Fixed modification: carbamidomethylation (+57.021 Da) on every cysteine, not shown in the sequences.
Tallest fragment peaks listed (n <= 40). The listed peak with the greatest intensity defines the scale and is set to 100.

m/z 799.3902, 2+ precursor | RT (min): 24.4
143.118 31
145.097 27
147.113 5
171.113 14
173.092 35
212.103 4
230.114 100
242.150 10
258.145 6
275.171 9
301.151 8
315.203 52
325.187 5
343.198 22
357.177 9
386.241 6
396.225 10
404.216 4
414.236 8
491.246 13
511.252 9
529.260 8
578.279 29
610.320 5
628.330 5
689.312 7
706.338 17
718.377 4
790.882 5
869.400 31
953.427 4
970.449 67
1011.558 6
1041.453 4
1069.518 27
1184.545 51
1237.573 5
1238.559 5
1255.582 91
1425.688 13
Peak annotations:
m/z 147.11: y1
m/z 275.17: y2
m/z 404.22: y3
m/z 491.25: y4
m/z 578.28: y5
m/z 706.34: y6
m/z 869.40: y7
m/z 970.45: y8
m/z 1069.52: y9
m/z 1184.55: y10
m/z 1255.58: y11
m/z 1425.69: y13
m/z 173.09: b2
m/z 230.11: b3
m/z 343.20: b4
m/z 414.24: b5
m/z 529.26: b6
m/z 628.33: b7
m/z 258.15: y2-NH3
m/z 689.31: y6-NH3
m/z 953.43: y8-NH3
m/z 1237.57: y11-H2O
m/z 1238.56: y11-NH3
m/z 212.10: b3-H2O
m/z 325.19: b4-H2O
m/z 396.23: b5-H2O
m/z 511.25: b6-H2O
m/z 610.32: b7-H2O
m/z 145.10: a2
m/z 315.20: a4
m/z 386.24: a5
m/z 790.88: parent-NH3^2
m/z 143.12: int GI-CO
m/z 171.11: int GI
m/z 242.15: int AGI
m/z 357.18: int GIAD
Top hit: TAGIADVTYQSSEQK
Estimated probability: 99%
PTMs: none | Monoisotopic mass: 1596.7631 Da | Mass error: +1.7 ppm | Matched intensity: 97% | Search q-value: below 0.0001 | Protein's organism: Photorhabdus laumondii | Neutral mass: 1596.766 Da

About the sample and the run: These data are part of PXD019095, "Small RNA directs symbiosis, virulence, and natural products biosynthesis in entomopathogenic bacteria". Derived from Photorhabdus laumondii. Proteins were subjected to digestion with trypsin. These spectra were measured on Q Exactive.